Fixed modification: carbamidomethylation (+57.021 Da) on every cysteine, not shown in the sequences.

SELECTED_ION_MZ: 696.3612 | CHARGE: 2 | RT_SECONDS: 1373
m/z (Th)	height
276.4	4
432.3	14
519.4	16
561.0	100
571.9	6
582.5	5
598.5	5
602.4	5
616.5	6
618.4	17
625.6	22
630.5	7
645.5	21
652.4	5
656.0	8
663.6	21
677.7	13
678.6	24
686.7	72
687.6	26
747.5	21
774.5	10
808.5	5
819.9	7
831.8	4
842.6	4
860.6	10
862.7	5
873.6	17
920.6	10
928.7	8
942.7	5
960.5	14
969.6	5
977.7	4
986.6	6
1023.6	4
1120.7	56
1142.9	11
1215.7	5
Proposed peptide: AAEPYLEVSGVTR 0.99
Modified residues: none
Mass error: -1.0 ppm
Explained intensity: 56%
Neutral mass: 1390.708 Da
Order taken from the database: G10-V11, T12-R13
Fragment annotation: 276.4 is y2; 432.3 is y4; 519.4 is y5; 561.0 is y10^2+; 616.5 is y11-18^2+; 618.4 is y6; 625.6 is y11^2+; 645.5 is b6; 747.5 is y7; 774.5 is b7; 842.6 is y8-18; 860.6 is y8; 873.6 is b8; 942.7 is b9-18; 960.5 is b9; 1023.6 is y9; 1120.7 is y10

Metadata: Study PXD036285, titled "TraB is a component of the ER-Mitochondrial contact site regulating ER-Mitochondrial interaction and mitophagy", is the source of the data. Taxonomy: Arabidopsis thaliana. Recorded for this sample: material: cell suspension culture; strain: PSB-D. Peptides were produced with trypsin as the protease. These spectra were measured on LTQ Orbitrap Velos. Fragment masses are of low resolution, good to about 0.5 m/z.